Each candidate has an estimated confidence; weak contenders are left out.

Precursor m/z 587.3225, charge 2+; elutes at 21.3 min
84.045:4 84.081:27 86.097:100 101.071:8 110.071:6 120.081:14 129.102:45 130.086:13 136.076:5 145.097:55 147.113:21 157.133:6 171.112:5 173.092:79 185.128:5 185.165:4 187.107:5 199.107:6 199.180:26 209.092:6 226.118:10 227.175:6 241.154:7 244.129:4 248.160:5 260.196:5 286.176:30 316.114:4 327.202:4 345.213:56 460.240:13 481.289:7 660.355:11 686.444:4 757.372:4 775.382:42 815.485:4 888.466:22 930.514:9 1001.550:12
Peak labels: [(147.113, "y1 +K"), (248.160, "y2 +T"), (345.213, "y3 +P"), (460.240, "y4 +D"), (660.355, "y6 +TV"), (775.382, "y7 +D"), (888.466, "y8 +I"), (1001.550, "y9 +L"), (173.092, "b2 +TA"), (286.176, "b3 +L"), (129.102, "y1-H2O"), (130.086, "y1-NH3"), (327.202, "y3-H2O"), (757.372, "y7-H2O"), (145.097, "a2"), (157.133, "int(AL-CO)"), (171.112, "int(PT-CO)"), (185.128, "int(AL)"), (199.107, "int(PT)"), (199.180, "int(LI-CO)"), (227.175, "int(LI)"), (84.081, "imm(K-NH3)"), (86.097, "imm(L/I)")]
Candidate peptides:
#1 TALIDTVDPTK | 0.99
Modifications: none | Molecular formula: C51H88N12O19 | Calculated monoisotopic mass: 1172.6289 Da | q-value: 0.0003 | From protein: Nitric oxide reductase (Type A flavoprotein FprA) (FMNprotein fprA) (Flavoprotein A) (COPRO5265_0164, B5Y6Y8) | Precursor neutral mass: 1172.630 Da | Order not fixed by the main ion series: T1-A2, T6-V7

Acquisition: Conditions of this sample: organism: SEM1b microbial consortium (Ruminiclostridium thermocellum, Coprothermobacter proteolyticus, Methanothermobacter thermautotrophicus and others); material: cells from culture; medium: spruce cellulose medium; time: 13 h. Peptides were produced with trypsin as the protease. The measurements used Q Exactive as the mass spectrometer and HCD for fragmentation.